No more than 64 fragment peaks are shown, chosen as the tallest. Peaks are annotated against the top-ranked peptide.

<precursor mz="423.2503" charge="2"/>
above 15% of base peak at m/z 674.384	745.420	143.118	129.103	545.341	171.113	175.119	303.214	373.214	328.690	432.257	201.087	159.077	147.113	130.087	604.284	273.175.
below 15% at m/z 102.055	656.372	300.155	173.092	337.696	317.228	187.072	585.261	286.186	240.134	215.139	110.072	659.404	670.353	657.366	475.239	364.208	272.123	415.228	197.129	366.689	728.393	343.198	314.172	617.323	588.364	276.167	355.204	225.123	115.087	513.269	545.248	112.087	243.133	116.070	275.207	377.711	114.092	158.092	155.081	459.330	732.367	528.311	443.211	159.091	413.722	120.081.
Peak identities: 175.119: y1 +R | 303.214: y2 +K | 432.257: y3 +E | 545.341: y4 +L | 273.175: y4^2 | 674.384: y5 +E | 337.696: y5^2 | 745.420: y6 +A | 373.214: y6^2 | 171.113: b2 +VA | 300.155: b3 +E | 158.092: y1-17 | 286.186: y2-17 | 415.228: y3-17 | 528.311: y4-17 | 656.372: y5-18 | 328.690: y5-18^2 | 728.393: y6-17 | 364.208: y6-18^2 | 143.118: a2 | 173.092: internal AE-28 | 201.087: internal AE | 215.139: internal EL-28 | 225.123: internal EL-18 | 243.133: internal EL | 314.172: internal AEL | 443.211: internal AELE | 102.055: imm(E) | 112.087: imm(R-17)
What it could be:
- VAELEKR picked at isotope +1 - 90%
- IGSREKR - 5%
Elemental formula: C36H65N11O12
Share of listed intensity explained: 75%
Neutral mass: 844.486 Da (M+1 peak)

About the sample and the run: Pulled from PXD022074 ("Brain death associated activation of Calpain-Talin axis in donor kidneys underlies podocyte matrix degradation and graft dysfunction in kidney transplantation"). Organism(s): Homo sapiens. The sample: run type: fraction series; material: kidney cortex biopsy, pooled; fraction: gel slice 14. The sample was digested using trypsin. The mass spectrometer was Q Exactive HF.